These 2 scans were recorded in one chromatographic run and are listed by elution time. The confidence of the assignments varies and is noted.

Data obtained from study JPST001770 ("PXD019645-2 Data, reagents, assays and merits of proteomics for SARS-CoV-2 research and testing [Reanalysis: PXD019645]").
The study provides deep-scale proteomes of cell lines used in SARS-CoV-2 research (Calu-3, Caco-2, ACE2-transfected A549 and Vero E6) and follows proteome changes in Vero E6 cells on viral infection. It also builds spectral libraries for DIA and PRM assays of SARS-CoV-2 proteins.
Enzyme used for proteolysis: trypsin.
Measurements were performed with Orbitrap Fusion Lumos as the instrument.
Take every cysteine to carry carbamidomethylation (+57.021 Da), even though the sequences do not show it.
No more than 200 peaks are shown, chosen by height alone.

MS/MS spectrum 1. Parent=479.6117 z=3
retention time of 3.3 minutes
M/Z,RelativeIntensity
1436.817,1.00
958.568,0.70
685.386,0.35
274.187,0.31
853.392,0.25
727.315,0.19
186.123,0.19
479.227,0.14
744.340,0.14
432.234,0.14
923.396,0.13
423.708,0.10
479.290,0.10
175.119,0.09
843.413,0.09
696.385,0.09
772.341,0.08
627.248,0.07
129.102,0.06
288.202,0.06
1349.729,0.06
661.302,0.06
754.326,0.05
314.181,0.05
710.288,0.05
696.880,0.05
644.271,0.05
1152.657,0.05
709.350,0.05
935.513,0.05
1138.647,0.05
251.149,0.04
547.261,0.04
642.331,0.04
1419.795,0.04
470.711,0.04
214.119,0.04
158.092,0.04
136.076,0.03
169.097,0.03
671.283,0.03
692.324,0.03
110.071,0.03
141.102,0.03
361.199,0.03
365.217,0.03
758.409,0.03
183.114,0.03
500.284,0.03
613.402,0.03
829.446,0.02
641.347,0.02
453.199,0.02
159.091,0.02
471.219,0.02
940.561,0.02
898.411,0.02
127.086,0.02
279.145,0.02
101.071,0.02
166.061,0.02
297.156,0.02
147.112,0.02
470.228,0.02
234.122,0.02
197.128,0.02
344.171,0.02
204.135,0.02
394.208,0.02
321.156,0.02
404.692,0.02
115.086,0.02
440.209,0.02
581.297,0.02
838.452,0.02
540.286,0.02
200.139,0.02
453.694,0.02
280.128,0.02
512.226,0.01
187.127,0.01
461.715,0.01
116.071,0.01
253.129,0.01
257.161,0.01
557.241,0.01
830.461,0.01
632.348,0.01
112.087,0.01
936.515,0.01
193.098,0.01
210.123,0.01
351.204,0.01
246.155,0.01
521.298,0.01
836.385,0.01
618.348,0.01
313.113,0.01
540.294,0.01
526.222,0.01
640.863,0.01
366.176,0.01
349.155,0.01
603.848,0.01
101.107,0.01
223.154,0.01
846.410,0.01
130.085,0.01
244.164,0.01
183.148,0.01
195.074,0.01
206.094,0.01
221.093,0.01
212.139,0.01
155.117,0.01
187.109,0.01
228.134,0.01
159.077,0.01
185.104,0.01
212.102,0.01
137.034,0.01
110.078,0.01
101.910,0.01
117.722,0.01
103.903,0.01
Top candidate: unassigned

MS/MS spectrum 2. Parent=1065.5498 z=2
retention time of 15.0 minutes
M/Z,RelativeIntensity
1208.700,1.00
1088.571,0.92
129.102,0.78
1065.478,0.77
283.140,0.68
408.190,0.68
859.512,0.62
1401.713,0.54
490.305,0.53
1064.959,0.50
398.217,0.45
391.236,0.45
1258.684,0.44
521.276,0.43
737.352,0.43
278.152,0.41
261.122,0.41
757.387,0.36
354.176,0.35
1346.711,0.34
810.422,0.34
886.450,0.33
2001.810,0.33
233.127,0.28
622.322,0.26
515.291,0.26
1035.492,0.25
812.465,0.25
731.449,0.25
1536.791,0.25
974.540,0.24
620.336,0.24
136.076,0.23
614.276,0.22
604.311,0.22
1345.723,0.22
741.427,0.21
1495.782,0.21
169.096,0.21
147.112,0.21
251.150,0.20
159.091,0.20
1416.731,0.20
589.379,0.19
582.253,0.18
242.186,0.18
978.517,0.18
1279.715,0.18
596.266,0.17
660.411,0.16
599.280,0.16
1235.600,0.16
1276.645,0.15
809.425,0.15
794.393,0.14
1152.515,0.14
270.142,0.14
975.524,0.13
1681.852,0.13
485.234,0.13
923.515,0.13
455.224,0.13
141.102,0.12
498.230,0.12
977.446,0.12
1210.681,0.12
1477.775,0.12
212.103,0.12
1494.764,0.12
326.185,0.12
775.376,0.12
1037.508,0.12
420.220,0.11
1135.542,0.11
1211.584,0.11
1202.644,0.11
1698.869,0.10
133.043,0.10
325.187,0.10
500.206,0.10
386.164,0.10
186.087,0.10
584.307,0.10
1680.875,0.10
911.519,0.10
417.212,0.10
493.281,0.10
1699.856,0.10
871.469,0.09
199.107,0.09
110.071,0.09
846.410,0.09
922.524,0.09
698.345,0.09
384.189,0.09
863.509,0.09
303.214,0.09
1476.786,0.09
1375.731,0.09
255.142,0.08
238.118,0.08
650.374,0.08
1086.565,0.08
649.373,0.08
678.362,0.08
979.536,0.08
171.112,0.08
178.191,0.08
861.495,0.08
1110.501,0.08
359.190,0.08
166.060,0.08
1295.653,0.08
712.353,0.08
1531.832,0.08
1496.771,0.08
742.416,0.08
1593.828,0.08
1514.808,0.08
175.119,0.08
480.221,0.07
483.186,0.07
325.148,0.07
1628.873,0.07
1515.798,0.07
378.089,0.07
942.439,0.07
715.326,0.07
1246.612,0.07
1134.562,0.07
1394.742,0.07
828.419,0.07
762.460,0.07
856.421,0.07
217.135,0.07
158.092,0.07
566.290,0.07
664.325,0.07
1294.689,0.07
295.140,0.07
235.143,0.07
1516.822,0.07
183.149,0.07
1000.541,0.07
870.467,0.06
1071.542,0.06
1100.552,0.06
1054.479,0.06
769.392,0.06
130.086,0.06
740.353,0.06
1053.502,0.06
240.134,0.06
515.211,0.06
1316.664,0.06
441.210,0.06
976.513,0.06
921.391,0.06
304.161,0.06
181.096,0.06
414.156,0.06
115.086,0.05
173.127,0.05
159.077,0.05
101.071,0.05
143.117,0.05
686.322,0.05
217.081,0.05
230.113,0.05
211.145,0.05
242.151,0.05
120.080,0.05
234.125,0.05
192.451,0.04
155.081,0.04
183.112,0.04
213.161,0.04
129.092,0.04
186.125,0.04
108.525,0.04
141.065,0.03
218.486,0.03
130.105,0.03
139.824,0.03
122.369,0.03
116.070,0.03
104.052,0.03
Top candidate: unassigned